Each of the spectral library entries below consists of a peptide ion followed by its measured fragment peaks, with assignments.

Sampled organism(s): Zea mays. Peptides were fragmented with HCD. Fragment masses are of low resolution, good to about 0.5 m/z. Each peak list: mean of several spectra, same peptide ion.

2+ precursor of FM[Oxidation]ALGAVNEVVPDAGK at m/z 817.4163
mz 129.40; abundance 27
mz 133.82; abundance 15
mz 135.98; abundance 32
mz 137.10; abundance 9
mz 147.16; abundance 11; ion y1
mz 157.18; abundance 9
mz 159.12; abundance 19
mz 175.12; abundance 12
mz 185.20; abundance 12
mz 204.11; abundance 12; ion y2
mz 213.16; abundance 11
mz 214.11; abundance 47
mz 215.24; abundance 10
mz 229.19; abundance 12
mz 231.18; abundance 9
mz 235.16; abundance 9
mz 244.18; abundance 10
mz 249.15; abundance 16
mz 253.20; abundance 9
mz 275.19; abundance 27; ion y3
mz 277.22; abundance 13; ion b2-18
mz 286.25; abundance 9
mz 295.16; abundance 27; ion b2
mz 302.23; abundance 9
mz 334.32; abundance 15
mz 341.20; abundance 9
mz 343.34; abundance 10
mz 359.23; abundance 10
mz 366.18; abundance 42; ion b3
mz 367.19; abundance 9; ion b3 M+1
mz 376.28; abundance 9
mz 405.30; abundance 10
mz 451.26; abundance 9; ion a4
mz 469.33; abundance 13
mz 484.30; abundance 9
mz 487.33; abundance 92; ion y5
mz 488.34; abundance 15; ion y5 M+1
mz 489.34; abundance 10
mz 525.40; abundance 9
mz 543.42; abundance 10
mz 568.42; abundance 10
mz 586.39; abundance 19; ion y6
mz 685.44; abundance 9; ion y7
mz 698.52; abundance 12
mz 725.73; abundance 11
mz 726.48; abundance 10
mz 746.44; abundance 9
mz 760.49; abundance 11
mz 783.58; abundance 9
mz 875.58; abundance 9
mz 899.77; abundance 14
mz 900.75; abundance 25
mz 901.64; abundance 11
mz 907.93; abundance 100
mz 908.78; abundance 33
mz 928.45; abundance 18; ion y9
mz 993.75; abundance 12
mz 1027.58; abundance 18; ion y10
mz 1071.64; abundance 20
mz 1072.64; abundance 17
mz 1155.64; abundance 25; ion y12
mz 1156.73; abundance 13; ion y12 M+1
mz 1203.76; abundance 9
mz 1339.78; abundance 11; ion y14
Match confidence: 99%

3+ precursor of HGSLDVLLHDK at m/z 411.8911
mz 120.22; abundance 39
mz 129.04; abundance 98
mz 130.12; abundance 55
mz 136.04; abundance 21
mz 141.06; abundance 26
mz 147.14; abundance 54; ion y1
mz 157.08; abundance 19
mz 166.20; abundance 22
mz 169.11; abundance 17
mz 173.08; abundance 20
mz 175.16; abundance 39
mz 185.06; abundance 26
mz 186.14; abundance 25
mz 187.07; abundance 26
mz 195.18; abundance 54; ion b2
mz 200.16; abundance 27; ion y3^2
mz 204.11; abundance 37
mz 205.12; abundance 18
mz 223.12; abundance 19
mz 234.14; abundance 24
mz 244.22; abundance 20
mz 245.26; abundance 18
mz 251.17; abundance 41
mz 253.11; abundance 51
mz 258.07; abundance 18
mz 262.17; abundance 40; ion y2
mz 264.12; abundance 21; ion b3-18
mz 270.17; abundance 17
mz 271.16; abundance 19
mz 282.08; abundance 35; ion b3
mz 314.17; abundance 31
mz 315.23; abundance 43
mz 325.20; abundance 19
mz 341.28; abundance 19
mz 350.21; abundance 23
mz 359.21; abundance 18
mz 366.28; abundance 23
mz 367.23; abundance 23
mz 369.31; abundance 20
mz 381.14; abundance 18
mz 384.31; abundance 19
mz 390.38; abundance 18
mz 395.25; abundance 31; ion b4
mz 399.30; abundance 65; ion y3
mz 426.32; abundance 23
mz 443.28; abundance 32
mz 461.33; abundance 33
mz 462.37; abundance 25
mz 477.22; abundance 20
mz 492.29; abundance 29; ion b5-18
mz 510.21; abundance 100; ion b5
mz 511.20; abundance 20; ion b5 M+1
mz 512.32; abundance 50; ion y4
mz 556.41; abundance 18
mz 574.35; abundance 20
mz 581.36; abundance 25
mz 601.34; abundance 23
mz 609.35; abundance 34; ion b6
mz 611.38; abundance 33
mz 625.51; abundance 27
mz 626.43; abundance 28
mz 660.44; abundance 17
mz 675.49; abundance 51
mz 676.44; abundance 17
Match confidence: 99%

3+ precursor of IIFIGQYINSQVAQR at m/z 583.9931
mz 129.14; abundance 12
mz 175.05; abundance 42; ion y1
mz 299.14; abundance 21
mz 374.14; abundance 100; ion y3 or b3
mz 473.20; abundance 65; ion y4
mz 474.22; abundance 25; ion y4 M+1
mz 601.30; abundance 27; ion y5
mz 672.40; abundance 21; ion b6
mz 688.31; abundance 64; ion y6
mz 689.38; abundance 25; ion y6 M+1
mz 785.31; abundance 31; ion y7-17
mz 786.31; abundance 10; ion y7-17 M+1
mz 804.37; abundance 13
mz 835.40; abundance 26; ion b7
mz 915.45; abundance 36; ion y8
mz 1078.50; abundance 21; ion y9
mz 1263.56; abundance 16; ion y11
Match confidence: 99%

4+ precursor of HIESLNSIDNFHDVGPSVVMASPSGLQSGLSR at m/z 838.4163
mz 223.20; abundance 16; ion a2
mz 224.14; abundance 8
mz 251.18; abundance 15; ion b2
mz 362.33; abundance 5; ion b3-18
mz 375.30; abundance 4; ion y3
mz 432.31; abundance 6; ion y4
mz 501.50; abundance 33; ion y10^2
mz 519.36; abundance 13; ion y5
mz 535.71; abundance 4
mz 630.45; abundance 4; ion y6-17
mz 647.47; abundance 15; ion y6
mz 731.53; abundance 4
mz 760.42; abundance 8; ion y7
mz 763.21; abundance 9
mz 781.46; abundance 7; ion b7
mz 797.67; abundance 5
mz 811.67; abundance 34; ion b14^2
mz 812.63; abundance 8
mz 817.57; abundance 22; ion y8
mz 818.60; abundance 8; ion y8 M+1
mz 830.57; abundance 6
mz 840.67; abundance 20
mz 904.60; abundance 22; ion y9
mz 905.58; abundance 10; ion y9 M+1
mz 914.60; abundance 9
mz 923.28; abundance 71; ion b17-18^2
mz 924.16; abundance 20
mz 925.58; abundance 6
mz 928.18; abundance 4
mz 932.28; abundance 34; ion b17^2
mz 942.73; abundance 3
mz 951.39; abundance 4
mz 958.75; abundance 11
mz 959.62; abundance 5
mz 964.63; abundance 8
mz 967.71; abundance 17
mz 972.76; abundance 64; ion y20^2
mz 973.67; abundance 19
mz 981.78; abundance 45; ion b18^2
mz 982.72; abundance 16
mz 983.58; abundance 9
mz 984.59; abundance 6
mz 1001.60; abundance 100; ion y10
mz 1002.60; abundance 47; ion y10 M+1
mz 1003.59; abundance 16
mz 1009.55; abundance 8; ion b9
mz 1022.34; abundance 9; ion b19-18^2
mz 1031.33; abundance 57; ion b19^2
mz 1032.23; abundance 21
mz 1088.65; abundance 36; ion y11
mz 1089.66; abundance 18; ion y11 M+1
mz 1143.70; abundance 3
mz 1159.67; abundance 19; ion y12
mz 1160.67; abundance 13; ion y12 M+1
mz 1161.76; abundance 5
mz 1175.78; abundance 7; ion b22^2
mz 1270.82; abundance 6; ion b11
mz 1272.77; abundance 6; ion y13-18
mz 1290.69; abundance 12; ion y13
mz 1621.89; abundance 4; ion b14
Match confidence: 99%